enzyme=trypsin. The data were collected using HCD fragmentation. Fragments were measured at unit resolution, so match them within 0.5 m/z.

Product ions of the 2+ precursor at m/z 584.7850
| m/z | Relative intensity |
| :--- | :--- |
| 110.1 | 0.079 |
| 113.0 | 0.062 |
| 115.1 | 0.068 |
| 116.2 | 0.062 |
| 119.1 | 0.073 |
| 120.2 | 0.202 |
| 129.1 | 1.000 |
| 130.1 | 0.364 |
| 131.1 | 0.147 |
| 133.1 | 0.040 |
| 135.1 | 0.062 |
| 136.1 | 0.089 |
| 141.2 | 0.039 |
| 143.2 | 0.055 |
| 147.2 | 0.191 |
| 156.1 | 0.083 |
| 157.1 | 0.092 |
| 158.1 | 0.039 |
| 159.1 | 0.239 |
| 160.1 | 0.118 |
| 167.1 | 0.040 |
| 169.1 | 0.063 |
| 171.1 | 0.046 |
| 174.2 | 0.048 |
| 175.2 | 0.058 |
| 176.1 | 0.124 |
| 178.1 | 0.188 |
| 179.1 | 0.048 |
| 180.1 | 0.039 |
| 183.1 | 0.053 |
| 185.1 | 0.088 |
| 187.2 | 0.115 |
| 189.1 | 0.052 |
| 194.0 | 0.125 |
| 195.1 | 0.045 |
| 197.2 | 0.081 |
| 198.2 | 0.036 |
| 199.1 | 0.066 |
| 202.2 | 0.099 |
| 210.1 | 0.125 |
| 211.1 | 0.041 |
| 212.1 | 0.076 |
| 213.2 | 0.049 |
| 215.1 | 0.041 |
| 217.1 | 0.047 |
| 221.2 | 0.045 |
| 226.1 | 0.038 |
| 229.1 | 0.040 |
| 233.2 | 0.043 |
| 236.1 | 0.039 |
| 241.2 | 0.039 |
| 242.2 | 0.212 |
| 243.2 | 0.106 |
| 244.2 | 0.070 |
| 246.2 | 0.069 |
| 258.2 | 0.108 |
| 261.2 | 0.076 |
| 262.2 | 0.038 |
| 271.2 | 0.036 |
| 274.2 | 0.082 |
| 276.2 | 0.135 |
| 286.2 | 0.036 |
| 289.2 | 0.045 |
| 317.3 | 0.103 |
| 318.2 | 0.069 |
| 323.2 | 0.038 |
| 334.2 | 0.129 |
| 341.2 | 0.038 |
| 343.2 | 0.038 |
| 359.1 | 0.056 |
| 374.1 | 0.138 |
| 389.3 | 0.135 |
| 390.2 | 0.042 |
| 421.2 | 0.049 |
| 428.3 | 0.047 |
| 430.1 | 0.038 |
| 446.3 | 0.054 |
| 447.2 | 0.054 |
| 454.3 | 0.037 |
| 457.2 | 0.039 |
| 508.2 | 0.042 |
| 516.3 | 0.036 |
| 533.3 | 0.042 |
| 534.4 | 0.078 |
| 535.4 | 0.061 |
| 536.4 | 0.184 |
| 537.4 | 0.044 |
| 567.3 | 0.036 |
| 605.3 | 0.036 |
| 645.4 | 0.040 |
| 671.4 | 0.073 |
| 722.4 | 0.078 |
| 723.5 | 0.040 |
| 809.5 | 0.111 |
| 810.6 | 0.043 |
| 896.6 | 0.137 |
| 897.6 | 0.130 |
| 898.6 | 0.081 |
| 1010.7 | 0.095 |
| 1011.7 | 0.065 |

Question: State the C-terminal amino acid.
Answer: Lysine, K.

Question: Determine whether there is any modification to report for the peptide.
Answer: No, nothing to report.

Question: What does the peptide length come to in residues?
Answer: 10 residues long.

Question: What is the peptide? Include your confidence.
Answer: ASNSSWFLEK
Probability: 0.99

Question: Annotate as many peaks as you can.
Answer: {"immonium F": 120.2, "y1-H2O": 129.1, "b2-H2O": 141.2, "y1": 147.2, "y2-H2O": 258.2, "y2": 276.2, "b4-NH3": 343.2, "y3": 389.3, "y3 13C": 390.2, "y4": 536.4, "y4 13C": 537.4, "a6": 605.3, "y5": 722.4, "y5 13C": 723.5, "y6": 809.5, "y6 13C": 810.6, "y7": 896.6, "y8": 1010.7, "y8 13C": 1011.7}

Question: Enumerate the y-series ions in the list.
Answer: y1, y2, y3, y4, y5, y6, y7 and y8.

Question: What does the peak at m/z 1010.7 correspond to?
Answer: m/z 1010.7 is y8: the last 8 residues (NSSWFLEK), charge 1+.

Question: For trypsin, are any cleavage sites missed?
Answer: There are none.